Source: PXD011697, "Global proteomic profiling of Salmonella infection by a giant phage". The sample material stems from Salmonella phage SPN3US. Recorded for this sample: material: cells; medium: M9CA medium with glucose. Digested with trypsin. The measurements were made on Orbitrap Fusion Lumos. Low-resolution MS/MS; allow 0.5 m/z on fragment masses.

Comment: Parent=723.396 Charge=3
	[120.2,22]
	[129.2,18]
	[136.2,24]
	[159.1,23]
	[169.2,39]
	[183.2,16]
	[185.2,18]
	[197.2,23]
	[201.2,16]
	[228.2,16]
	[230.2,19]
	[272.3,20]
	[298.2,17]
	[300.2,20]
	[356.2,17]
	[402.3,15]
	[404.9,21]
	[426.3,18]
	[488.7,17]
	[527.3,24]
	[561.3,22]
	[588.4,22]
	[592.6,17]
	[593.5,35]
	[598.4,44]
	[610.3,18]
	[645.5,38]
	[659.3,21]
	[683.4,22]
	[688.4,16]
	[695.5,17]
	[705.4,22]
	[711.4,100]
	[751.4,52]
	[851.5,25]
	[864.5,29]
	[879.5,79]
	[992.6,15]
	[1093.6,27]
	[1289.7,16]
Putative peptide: RAPSDALPAPVTQIYADALAK
Certainty: 0.99
Elemental formula: C97H158N26O30
Matched intensity: 61%
Backbone bonds with an ion: 13 of 20
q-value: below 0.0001
Protein: YomR (SPN3US_0168, G5DER1)
Protein positions: 779-799
Observed mass: 2167.166 Da
Order not fixed by the main ion series: R1-A2, P3-D5, A16-D17, A18-K21
Fragment assignments: a1 or y1-18 at 129.2; immonium Y at 136.2; y2-17 at 201.2; b2 at 228.2; b7^2 at 356.2; y4 at 402.3; b8^2 at 404.9; b10^2 at 488.7; b5 at 527.3; y6 at 588.4; b6 at 598.4; y12^2 at 645.5; a7 at 683.4; b7 at 711.4; y7 at 751.4; a9 at 851.5; y8 at 864.5; b9 at 879.5; y9 at 992.6; y10 at 1093.6; y12 at 1289.7